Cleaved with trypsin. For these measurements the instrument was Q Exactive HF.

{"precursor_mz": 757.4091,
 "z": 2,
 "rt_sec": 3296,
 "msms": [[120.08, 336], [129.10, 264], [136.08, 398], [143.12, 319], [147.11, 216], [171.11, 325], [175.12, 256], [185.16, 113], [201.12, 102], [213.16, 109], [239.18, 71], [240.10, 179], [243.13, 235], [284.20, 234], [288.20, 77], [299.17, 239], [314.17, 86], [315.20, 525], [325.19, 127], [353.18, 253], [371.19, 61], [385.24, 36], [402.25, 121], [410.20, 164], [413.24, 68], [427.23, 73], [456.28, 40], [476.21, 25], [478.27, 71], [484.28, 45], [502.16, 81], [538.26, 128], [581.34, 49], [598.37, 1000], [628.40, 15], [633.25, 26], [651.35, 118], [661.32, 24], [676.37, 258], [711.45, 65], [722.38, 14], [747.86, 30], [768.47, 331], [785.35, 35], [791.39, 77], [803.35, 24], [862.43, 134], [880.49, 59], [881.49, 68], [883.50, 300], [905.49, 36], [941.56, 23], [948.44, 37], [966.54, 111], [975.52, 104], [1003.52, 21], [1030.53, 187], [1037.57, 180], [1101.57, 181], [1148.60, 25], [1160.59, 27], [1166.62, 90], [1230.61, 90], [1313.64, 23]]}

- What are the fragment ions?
  175.12 → y1 +R
288.20 → y2 +I
402.25 → y3 +N
598.37 → y5 +PV
711.45 → y6 +L
768.47 → y7 +G
883.50 → y8 +D
1030.53 → y9 +M[Oxidation]
1101.57 → y10 +A
1230.61 → y11 +E
171.11 → b2 +GI
284.20 → b3 +L
413.24 → b4 +E
484.28 → b5 +A
803.35 → b8 +M[Oxidation]DG
581.34 → y5-NH3
966.54 → y9-CH4SO
1037.57 → y10-CH4SO
1166.62 → y11-CH4SO
785.35 → b8-H2O
143.12 → a2
385.24 → a4
456.28 → a5
243.13 → internal LE
314.17 → internal LEA

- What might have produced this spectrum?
  GILEAM[Oxidation]DGLPVNIR, almost certain

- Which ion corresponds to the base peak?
  You are looking at y5 at m/z 598.37, which corresponds to the last 5 residues (PVNIR), charge 1+.